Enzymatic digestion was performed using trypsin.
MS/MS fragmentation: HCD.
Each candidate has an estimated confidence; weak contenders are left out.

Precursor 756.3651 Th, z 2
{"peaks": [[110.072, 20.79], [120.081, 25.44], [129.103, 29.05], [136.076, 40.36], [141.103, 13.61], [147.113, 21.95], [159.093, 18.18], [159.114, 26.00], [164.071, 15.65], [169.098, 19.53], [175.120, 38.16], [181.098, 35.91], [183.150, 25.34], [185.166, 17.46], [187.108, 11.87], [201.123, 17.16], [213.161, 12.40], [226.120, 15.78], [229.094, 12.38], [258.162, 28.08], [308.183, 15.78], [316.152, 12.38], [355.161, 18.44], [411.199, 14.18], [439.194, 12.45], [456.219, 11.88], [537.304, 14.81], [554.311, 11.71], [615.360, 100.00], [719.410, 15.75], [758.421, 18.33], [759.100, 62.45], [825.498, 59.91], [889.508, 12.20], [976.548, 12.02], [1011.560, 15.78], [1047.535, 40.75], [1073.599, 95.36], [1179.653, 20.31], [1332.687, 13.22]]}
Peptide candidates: {"IDETESYTLDGIR": "60%", "PQERFGSFSNAGSK": "10%"}
More than one peptide fits the precursor and some of the fragments.
Precursor neutral mass: 1510.716 Da
Interpreted peaks, assuming the first:
* 136.076 = Imm-Y
* 175.120 = y1
* 201.123 = a2